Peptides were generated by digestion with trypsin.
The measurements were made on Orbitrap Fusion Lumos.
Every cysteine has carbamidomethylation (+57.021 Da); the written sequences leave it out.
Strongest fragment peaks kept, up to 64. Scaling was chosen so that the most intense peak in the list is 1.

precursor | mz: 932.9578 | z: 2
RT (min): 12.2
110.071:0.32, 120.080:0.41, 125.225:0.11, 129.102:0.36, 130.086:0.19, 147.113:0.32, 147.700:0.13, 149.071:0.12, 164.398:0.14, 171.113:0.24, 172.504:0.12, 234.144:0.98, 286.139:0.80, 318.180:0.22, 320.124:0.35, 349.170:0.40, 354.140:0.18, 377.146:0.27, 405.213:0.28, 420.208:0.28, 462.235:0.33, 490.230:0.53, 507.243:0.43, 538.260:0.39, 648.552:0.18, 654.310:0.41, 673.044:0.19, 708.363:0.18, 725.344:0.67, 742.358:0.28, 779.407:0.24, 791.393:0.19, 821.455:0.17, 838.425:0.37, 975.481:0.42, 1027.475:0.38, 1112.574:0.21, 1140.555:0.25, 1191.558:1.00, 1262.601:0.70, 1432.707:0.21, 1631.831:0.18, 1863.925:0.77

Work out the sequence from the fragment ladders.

For the precursor at m/z 932.9578 in charge state 2+, the neutral mass is 1863.901 Da.

y-ion ladder, read starting at the C-terminus, from H2O plus a proton (19.018):
y1 147.113: +128.095 = K
y2 234.144: +87.031 = S
y3 349.170: +115.026 = D
y4 420.208: +71.038 = A
y5 507.243: +87.035 = S
y6 654.310: +147.067 = F
y7 725.344: +71.034 = A
y8 838.425: +113.081 = L/I
y9 975.481: +137.056 = H
y11 1191.558: +216.077 = a gap consistent with D + T, or E + S
y12 1262.601: +71.043 = A
y14 1432.707: +170.106 = a gap consistent with A + V, or G + L/I
Interval from the last y ion to the full peptide (MH+): 432.20 = a gap, not read here

b fragments, read from the N-terminus, starting with one proton (1.007):
b2 171.113: +170.106 = a gap consistent with A + V, or G + L/I
b3 286.139: +115.026 = D
b5 490.230: +204.091 = a gap consistent with F + G
b ion 1027.475: +537.245 = a gap, not read here
b ion 1140.555: +113.080 = L/I

Joining the ladders at b 286.139 and y 1432.707: 147.07 = F
Joining the ladders at b 490.230 and y 1432.707: 57.02 = G
Joining the ladders at b 490.230 and y 1262.601: 113.08 = L/I

These steps get as far as [170.106 Da]DFGLA[216.077 Da]HLAFSADSK, leaving the gaps open. L stands for leucine or isoleucine, which have the same mass.

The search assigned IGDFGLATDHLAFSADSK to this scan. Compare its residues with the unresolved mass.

IG weighs 170.106, for the gap of 170.106.
TD weighs 216.075, for the gap of 216.077.
Peptide mass: 1863.900 Da (calculated).

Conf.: 99%
Peak identities: 1191.558 is y11, 234.144 is y2, 286.139 is b3, 1262.601 is y12, 725.344 is y7, 490.230 is b5, 507.243 is y5, 975.481 is y9, 120.080 is imm(F), 654.310 is y6, 349.170 is y3, 1027.475 is b10, 838.425 is y8, 129.102 is y1-H2O, 320.124 is internal-GDF, 462.235 is a5, 147.113 is y1, 110.071 is imm(H), 420.208 is y4, 377.146 is internal-GDFG, 1140.555 is b11, 171.113 is b2, 318.180 is internal-FGL, 1112.574 is a11, 1432.707 is y14, 130.086 is y1-NH3, 354.140 is internal-TDH